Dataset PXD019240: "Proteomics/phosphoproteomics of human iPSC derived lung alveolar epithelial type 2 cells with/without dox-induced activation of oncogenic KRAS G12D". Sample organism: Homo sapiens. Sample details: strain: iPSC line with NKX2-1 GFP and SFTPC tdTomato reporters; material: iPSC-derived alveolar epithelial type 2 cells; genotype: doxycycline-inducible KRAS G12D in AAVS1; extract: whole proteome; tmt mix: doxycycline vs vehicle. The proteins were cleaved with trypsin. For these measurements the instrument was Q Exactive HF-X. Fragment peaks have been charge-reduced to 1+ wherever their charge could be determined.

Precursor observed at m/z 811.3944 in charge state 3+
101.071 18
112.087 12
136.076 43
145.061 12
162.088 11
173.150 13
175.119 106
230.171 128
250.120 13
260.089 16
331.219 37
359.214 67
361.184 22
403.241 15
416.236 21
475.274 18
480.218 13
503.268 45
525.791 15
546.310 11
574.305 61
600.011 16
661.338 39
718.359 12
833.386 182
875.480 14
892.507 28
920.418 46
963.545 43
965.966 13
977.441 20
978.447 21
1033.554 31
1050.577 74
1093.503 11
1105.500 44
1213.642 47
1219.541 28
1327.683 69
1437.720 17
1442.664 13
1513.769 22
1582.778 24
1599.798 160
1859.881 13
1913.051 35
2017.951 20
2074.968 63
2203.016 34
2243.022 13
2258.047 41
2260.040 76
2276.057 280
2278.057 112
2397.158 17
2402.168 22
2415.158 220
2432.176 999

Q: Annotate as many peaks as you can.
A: 175.12 [y1]; 361.18 [y3]; 403.24 [y5++]; 892.51 [y6]; 963.55 [y7]; 1050.58 [y8]; 525.79 [y8++]; 1213.64 [y9]; 1327.68 [y10]; 1599.80 [y13]; 359.21 [b1]; 416.24 [b2]; 503.27 [b3]; 574.31 [b4]; 661.34 [b5]; 718.36 [b6]; 833.39 [b7]; 920.42 [b8]; 977.44 [b9]; 1105.50 [b10]; 1219.54 [b11]; 2258.05 [b19]; 875.48 [y6-NH3]; 1033.55 [y8-NH3]; 1437.72 [y11-H2O]; 1582.78 [y13-NH3]; 331.22 [a1]; 475.27 [a3]; 546.31 [a4]; 2432.18 [prec]; 260.09 [internal SGD]; 101.07 [immonium Q]; 112.09 [immonium R-NH3]; 136.08 [immonium Y]; 230.17 [cleaved tag]; 978.45 [b9 13C]

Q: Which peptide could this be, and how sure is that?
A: [TMT6plex]-EGSASGDSGQNYSASSK[TMT6plex]GER
Probability correct: 0.99

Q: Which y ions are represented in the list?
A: y1, y3, y5, y6, y7, y8, y9, y10 and y13.

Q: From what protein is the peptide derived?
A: Intraflagellar transport protein 88 homolog (IFT88, Q13099), residues 742 to 761.

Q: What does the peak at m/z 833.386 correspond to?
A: What appears at m/z 833.386 is b7, namely the first 7 residues (EGSASGD), charge 1+.

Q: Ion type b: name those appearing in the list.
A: b1, b2, b3, b4, b5, b6, b7, b8, b9, b10, b11 and b19.